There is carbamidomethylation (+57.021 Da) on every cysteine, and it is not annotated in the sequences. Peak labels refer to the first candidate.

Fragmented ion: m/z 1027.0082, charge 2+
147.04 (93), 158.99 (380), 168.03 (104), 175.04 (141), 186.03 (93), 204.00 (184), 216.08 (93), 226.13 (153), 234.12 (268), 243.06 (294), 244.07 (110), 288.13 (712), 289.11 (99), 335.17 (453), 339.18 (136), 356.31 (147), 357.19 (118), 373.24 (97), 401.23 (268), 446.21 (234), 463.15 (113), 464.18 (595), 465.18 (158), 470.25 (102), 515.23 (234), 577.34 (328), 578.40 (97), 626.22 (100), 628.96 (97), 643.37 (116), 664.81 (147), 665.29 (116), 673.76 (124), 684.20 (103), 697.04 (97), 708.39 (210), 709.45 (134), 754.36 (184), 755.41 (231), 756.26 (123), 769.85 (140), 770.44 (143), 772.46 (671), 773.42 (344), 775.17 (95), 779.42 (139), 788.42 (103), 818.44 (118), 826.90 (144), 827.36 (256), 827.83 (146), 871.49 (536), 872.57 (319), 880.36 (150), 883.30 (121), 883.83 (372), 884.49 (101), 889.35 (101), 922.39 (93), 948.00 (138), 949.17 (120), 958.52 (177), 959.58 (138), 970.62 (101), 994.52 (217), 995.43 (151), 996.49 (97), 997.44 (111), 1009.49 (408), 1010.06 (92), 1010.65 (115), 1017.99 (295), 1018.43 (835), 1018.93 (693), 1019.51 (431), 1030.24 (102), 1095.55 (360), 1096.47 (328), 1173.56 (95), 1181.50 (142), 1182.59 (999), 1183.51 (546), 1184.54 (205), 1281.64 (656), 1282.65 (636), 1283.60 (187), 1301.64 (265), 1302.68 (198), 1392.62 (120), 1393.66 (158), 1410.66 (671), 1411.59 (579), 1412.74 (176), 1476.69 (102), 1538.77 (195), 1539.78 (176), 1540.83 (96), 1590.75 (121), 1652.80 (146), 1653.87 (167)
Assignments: y1 at 147.04, y2 at 234.12, y3 at 335.17, y4 at 464.18, y5 at 577.34, y6 at 708.39, y7 at 779.42, y8 at 880.36, y9 at 994.52, y10 at 1095.55, y11 at 1182.59, y12 at 1281.64, y13 at 1410.66, y14 at 1538.77, y14++ at 769.85, y15 at 1652.80, y15++ at 826.90, y16++ at 883.83, y17++ at 948.00, b2 at 158.99, b3 at 288.13, b4 at 401.23, b5 at 515.23, b6 at 643.37, b7 at 772.46, b8 at 871.49, b9 at 958.52, b11 at 1173.56, b14 at 1476.69, y4-H2O at 446.21, y13-H2O at 1392.62, y13-NH3 at 1393.66, b6-NH3 at 626.22, b7-H2O at 754.36, b7-NH3 at 755.41, a4 at 373.24, p-H2O++ at 1018.43, p-NH3++ at 1018.93, y4 isotope at 465.18, y5 isotope at 578.40, b7-NH3 isotope at 756.26, b7 isotope at 773.42, b8 isotope at 872.57, b9 isotope at 959.58, y9 isotope at 995.43, y11 isotope at 1183.51, y12 isotope at 1282.65, y13 isotope at 1411.59, y14 isotope at 1539.78, y15 isotope at 1653.87
Top candidate: SAELNKEVSTNTAMIQ[+0.9840]TSK
Reliability: confident
PTMs: deamidation on Q16
Molecular formula: C84H145N23O34S
Monoisotopic mass: 2052.0045 Da
Error: -1.3 ppm
Share of listed intensity explained: 67%
Backbone bonds with an ion: 17 of 18
Taxon: Homo sapiens
Neutral mass: 2052.002 Da
Order not shown by the fragments: S1-A2

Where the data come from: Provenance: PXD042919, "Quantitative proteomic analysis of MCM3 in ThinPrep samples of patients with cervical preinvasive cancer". The origin of the sample is Homo sapiens. Experimental condition: material: cervical cytology cells (ThinPrep liquid-based sample); method: Orbitrap Fusion, DDA. The proteins had been digested by trypsin. Fragment m/z values are accurate only to about 0.5.